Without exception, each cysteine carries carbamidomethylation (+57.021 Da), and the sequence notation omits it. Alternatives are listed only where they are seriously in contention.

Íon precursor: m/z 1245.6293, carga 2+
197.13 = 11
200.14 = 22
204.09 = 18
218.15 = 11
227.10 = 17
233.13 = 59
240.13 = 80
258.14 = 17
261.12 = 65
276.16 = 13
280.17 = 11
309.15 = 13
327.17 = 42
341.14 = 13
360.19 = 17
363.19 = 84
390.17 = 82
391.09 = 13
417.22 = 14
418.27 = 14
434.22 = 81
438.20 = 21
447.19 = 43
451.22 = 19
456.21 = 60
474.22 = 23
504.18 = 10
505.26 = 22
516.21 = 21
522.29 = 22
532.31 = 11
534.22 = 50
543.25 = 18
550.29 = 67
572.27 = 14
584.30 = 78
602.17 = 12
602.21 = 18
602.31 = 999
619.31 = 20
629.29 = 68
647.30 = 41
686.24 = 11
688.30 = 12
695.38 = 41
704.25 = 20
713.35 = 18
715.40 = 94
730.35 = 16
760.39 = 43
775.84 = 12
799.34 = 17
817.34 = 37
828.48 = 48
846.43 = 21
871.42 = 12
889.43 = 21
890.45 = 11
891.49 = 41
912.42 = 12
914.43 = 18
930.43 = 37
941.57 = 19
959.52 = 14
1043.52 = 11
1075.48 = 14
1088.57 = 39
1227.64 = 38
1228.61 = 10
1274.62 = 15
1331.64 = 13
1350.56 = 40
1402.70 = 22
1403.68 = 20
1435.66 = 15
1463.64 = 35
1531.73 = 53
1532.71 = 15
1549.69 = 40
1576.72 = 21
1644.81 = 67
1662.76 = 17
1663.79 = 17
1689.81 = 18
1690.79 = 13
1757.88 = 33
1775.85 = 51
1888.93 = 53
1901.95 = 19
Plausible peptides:
#1 AKPYEGSILEADCDILIPAASEK [0.99]
Share of listed intensity explained: 71%
Cleavages seen: 16 of 22
From protein: Glutamate dehydrogenase 1, mitochondrial (GLUD1, P00367)
Protein's organism: Homo sapiens
Precursor neutral mass: 2489.244 Da
Order not shown by the fragments: A1-K2, P3-E5, G6-S7, C13-D14, E22-K23
Fragment ions: 200.14 [b2+]; 233.13 [int. PY-CO]; 240.13 [int. PAA]; 258.14 [y2-H2O+]; 261.12 [int. PY]; 276.16 [y2+]; 280.17 [b3-NH3+]; 327.17 [int. PAAS]; 363.19 [y3+]; 390.17 [int. PYE]; 391.09 [int. DCD]; 434.22 [y4+]; 447.19 [int. PYEG]; 456.21 [int. PAASE]; 504.18 [int. DCDI]; 505.26 [y5+]; 534.22 [int. PYEGS]; 572.27 [b5-NH3+]; 584.30 [y6-H2O+]; 602.31 [y6+]; 629.29 [b6-NH3+]; 647.30 [int. PYEGSI]; 715.40 [y7+]; 828.48 [y8+]; 846.43 [b8+]; 941.57 [y9+]; 959.52 [b9+]; 1088.57 [b10+]; 1274.62 [b12+]; 1331.64 [y12+]; 1402.70 [y13+]; 1531.73 [y14+]; 1549.69 [b14+]; 1644.81 [y15+]; 1662.76 [b15+]; 1757.88 [y16+]; 1775.85 [b16+]; 1888.93 [b17+]; 1901.95 [y18+]

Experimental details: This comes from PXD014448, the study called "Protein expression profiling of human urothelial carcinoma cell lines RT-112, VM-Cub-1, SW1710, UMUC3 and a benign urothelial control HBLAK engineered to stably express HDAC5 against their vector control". Taxon: Homo sapiens. The sample: strain: VM-CUB-1; material: cultured cells; genotype: empty vector control; health: urothelial carcinoma; medium: DMEM GlutaMAX with 10% fetal calf serum. Proteins were digested with trypsin. Instrument and fragmentation method: Q Exactive, HCD.